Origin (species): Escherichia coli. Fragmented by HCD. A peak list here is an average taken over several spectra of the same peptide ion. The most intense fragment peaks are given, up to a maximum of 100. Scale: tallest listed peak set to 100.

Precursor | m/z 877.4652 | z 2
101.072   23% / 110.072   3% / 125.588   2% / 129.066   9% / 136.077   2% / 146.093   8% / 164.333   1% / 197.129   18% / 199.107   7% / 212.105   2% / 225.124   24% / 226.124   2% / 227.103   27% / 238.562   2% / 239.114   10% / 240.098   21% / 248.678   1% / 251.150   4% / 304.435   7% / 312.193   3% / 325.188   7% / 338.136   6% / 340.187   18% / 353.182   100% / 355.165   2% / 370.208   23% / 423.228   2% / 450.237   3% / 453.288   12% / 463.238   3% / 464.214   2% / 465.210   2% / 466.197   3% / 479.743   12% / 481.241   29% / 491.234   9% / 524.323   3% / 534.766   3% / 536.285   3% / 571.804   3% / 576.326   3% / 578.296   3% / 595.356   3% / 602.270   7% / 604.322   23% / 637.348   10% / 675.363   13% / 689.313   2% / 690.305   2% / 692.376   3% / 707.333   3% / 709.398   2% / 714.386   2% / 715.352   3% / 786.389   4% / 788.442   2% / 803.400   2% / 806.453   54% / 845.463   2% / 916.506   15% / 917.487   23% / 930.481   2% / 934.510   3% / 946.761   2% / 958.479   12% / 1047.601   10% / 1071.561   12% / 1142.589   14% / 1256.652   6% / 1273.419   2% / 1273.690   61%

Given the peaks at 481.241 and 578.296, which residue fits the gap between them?
The observed gap, 97.055, agrees with the residue mass of proline (P), 97.053.

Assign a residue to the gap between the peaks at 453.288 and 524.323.
The difference is 71.035, which corresponds to alanine (A), residue mass 71.037.

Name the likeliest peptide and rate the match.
{"Q[Gln->pyro-Glu]LQQPEIQPNAAHLAL": 0.99}

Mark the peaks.
- y4, 453.288
- y5, 524.323
- y6, 595.356
- y7, 709.398
- y8, 806.453
- y9, 934.510
- y10, 1047.601
- y12, 1273.690
- y12++, 637.348
- b2, 225.124
- b3, 353.182
- b4, 481.241
- b5, 578.296
- b6, 707.333
- y7-NH3, 692.376
- y9-NH3, 917.487
- y12-NH3, 1256.652
- b4-NH3, 464.214
- b6-NH3, 690.305
- b7-NH3, 803.400
- a2, 197.129
- a3, 325.188
- internal PE-CO, 199.107
- internal PN, 212.105
- internal PE, 227.103
- internal HL, 251.150
- internal PEI, 340.187
- internal QPE, 355.165
- internal LQQ, 370.208
- internal PNAAH, 491.234
- internal PNAAHL, 604.322
- immonium Q, 101.072
- immonium H, 110.072
- b2 M+1, 226.124

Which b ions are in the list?
b2, b3, b4, b5 and b6.

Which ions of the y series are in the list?
y4, y5, y6, y7, y8, y9, y10 and y12.